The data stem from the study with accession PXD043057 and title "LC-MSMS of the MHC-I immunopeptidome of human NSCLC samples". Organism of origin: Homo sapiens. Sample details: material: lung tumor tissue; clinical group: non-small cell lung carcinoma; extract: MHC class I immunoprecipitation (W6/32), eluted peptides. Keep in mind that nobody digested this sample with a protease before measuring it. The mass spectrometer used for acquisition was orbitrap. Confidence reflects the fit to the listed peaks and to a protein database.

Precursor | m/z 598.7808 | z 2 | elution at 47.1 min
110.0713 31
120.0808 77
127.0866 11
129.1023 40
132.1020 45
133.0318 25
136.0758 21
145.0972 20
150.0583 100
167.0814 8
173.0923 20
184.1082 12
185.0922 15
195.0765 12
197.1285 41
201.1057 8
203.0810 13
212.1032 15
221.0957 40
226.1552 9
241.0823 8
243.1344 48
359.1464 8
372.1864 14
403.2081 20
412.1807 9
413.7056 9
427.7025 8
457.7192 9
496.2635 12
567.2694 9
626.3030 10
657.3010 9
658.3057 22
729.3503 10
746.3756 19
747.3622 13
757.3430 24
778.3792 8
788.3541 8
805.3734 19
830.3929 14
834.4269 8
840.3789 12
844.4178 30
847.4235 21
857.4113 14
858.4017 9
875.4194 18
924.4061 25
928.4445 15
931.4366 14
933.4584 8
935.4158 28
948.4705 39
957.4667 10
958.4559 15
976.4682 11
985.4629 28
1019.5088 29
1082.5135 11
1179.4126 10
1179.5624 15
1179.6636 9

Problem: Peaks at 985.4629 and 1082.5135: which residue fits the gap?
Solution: The residue matching the gap of 97.0506 is proline (P), residue mass 97.0528.

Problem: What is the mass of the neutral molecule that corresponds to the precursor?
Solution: 1195.547 Da, found by subtracting 1.00728 from the m/z and multiplying the difference by 2.

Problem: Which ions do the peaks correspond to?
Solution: imm(F) = 120.0808, y1 = 150.0583, a2 = 184.1082, b2-NH3 = 195.0765, b2 = 212.1032, y2 = 221.0957, b5 = 496.2635, b6-NH3 = 626.3030, b7-NH3 = 757.3430, y7-NH3 = 840.3789, a8 = 847.4235, b8-NH3 = 858.4017, b8 = 875.4194, y8 = 928.4445, a9 = 948.4705, b9-H2O = 958.4559, b9 = 976.4682, y9 = 985.4629, y10 = 1082.5135

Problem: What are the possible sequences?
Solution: NPGARFMTTAM, probability 0.99

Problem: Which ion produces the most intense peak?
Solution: The ion observed at m/z 150.0583 is y1. It represents the last residue (M), charge 1+.

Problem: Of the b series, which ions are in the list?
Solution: b2, b5, b8 and b9.

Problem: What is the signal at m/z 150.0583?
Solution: You are looking at y1 at m/z 150.0583, which corresponds to the last residue (M), charge 1+.